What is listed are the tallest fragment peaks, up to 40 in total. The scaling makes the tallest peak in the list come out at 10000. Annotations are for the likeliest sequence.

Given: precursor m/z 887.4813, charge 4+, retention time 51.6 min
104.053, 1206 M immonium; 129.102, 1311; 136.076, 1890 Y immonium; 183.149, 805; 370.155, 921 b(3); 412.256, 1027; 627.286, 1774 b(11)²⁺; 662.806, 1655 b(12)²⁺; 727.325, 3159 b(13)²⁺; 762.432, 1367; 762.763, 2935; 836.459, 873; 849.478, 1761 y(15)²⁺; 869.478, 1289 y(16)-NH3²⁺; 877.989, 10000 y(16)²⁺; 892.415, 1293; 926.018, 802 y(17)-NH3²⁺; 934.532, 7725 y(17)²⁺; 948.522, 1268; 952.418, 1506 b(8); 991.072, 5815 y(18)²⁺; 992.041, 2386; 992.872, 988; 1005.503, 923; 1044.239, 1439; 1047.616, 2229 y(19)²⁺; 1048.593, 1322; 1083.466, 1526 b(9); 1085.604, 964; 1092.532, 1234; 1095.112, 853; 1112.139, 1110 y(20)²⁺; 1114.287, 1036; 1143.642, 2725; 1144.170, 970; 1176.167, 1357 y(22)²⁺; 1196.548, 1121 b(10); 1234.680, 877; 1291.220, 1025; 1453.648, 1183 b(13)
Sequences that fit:
1. TMHPQDLEMLGAEIILGNTYHLSLRPGSALIR (good, 90%)
Molecular formula: C156H256N44O46S2
Monoisotopic mass: 3545.8487 Da
Share of listed intensity explained: 63%
Bond coverage: 11 of 31
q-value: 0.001

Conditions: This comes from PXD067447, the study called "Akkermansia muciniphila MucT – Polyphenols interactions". Biological source: Akkermansia muciniphila ATCC BAA-835. Experimental condition: strain: MucT (ATCC BAA-835); material: cells; medium: basal medium; treatment: vehicle control; time: 12 h. The digestion used trypsin. Instrument used: Orbitrap Exploris 480. Fragmentation used: HCD.